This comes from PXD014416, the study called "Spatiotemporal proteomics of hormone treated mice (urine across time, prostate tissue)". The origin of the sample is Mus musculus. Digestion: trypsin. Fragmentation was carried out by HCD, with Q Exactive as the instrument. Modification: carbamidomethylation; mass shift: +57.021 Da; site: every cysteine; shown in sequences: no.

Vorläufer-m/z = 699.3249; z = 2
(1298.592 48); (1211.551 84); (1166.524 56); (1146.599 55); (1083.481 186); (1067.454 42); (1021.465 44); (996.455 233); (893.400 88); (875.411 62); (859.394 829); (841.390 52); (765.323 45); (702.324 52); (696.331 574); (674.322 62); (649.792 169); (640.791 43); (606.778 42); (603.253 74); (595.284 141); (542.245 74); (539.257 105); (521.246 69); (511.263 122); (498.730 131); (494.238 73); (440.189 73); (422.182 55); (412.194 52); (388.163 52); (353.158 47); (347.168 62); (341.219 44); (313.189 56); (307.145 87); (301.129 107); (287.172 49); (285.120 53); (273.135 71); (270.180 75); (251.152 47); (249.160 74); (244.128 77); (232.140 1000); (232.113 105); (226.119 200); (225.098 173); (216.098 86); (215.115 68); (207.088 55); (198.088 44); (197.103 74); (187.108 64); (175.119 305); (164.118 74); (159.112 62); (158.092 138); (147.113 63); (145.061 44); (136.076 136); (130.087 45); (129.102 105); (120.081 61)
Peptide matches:
* VSGASHYTTFDGR - 99%
Calculated monoisotopic mass: 1396.6371 Da
Precursor error: -1.4 ppm
Backbone bonds with an ion: 12 of 12
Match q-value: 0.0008
Protein: Mucin-2 (Fcgbpl1, E9PVG8)
Position in protein: 836-848
Species: Mus musculus
Peptide ends: one end was not made by the enzyme
Peak annotations: {"232.140": "y2", "859.394": "y7", "696.331": "y6", "175.119": "y1", "996.455": "y8", "226.119": "b3-18", "1083.481": "y9", "225.098": "int. SH", "649.792": "y12^2", "595.284": "y5", "158.092": "y1-17", "136.076": "imm. Y", "498.730": "y8^2", "511.263": "a6", "301.129": "int. HY", "539.257": "b6", "216.098": "int. SGA", "1211.551": "y11", "244.128": "b3", "542.245": "y9^2", "197.103": "int. SH-28", "494.238": "y4", "273.135": "int. HY-28", "521.246": "b6-18", "215.115": "y2-17", "187.108": "b2", "674.322": "a7", "159.112": "a2", "347.168": "y3", "120.081": "imm. F", "1166.524": "b11", "207.088": "int. SH-18", "841.390": "y7-18", "702.324": "b7", "388.163": "int. SHY", "1298.592": "y12", "353.158": "int. GASH", "145.061": "int. SG", "198.088": "int. SGA-18", "640.791": "y12-18^2"}